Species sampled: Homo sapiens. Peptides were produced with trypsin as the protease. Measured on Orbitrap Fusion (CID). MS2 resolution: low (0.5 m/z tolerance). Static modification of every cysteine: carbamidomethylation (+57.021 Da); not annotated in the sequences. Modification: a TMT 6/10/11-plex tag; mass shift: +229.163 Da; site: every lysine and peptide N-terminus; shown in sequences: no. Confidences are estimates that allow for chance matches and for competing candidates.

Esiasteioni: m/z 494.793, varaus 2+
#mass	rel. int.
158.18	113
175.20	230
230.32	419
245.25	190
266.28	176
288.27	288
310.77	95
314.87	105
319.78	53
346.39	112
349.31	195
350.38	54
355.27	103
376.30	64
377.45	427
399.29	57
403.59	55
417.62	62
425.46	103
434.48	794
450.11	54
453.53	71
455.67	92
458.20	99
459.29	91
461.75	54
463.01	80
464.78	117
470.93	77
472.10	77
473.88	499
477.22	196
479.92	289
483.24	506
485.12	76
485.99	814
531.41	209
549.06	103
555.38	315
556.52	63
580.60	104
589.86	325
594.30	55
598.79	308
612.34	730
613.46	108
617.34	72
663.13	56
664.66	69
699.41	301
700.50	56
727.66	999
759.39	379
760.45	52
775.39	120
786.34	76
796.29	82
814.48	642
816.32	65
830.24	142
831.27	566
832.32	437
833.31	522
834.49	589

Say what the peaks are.
y1-17 at 158.18, y1 at 175.20, y2-17 at 245.25, a1 at 349.31, b1 at 377.45, b2 at 434.48, y4 at 458.20, parent-18(2+) at 485.99, b3 at 531.41, y5 at 555.38, y5+i at 556.52, y6-18 at 594.30, y6 at 612.34, y6+i at 613.46, b5 at 727.66, b6 at 814.48

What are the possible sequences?
FGPPVSR
Conf.: high, 98%
Could also be: none

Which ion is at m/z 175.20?
Assignment for m/z 175.20: y1, i.e. the last residue (R), charge 1+.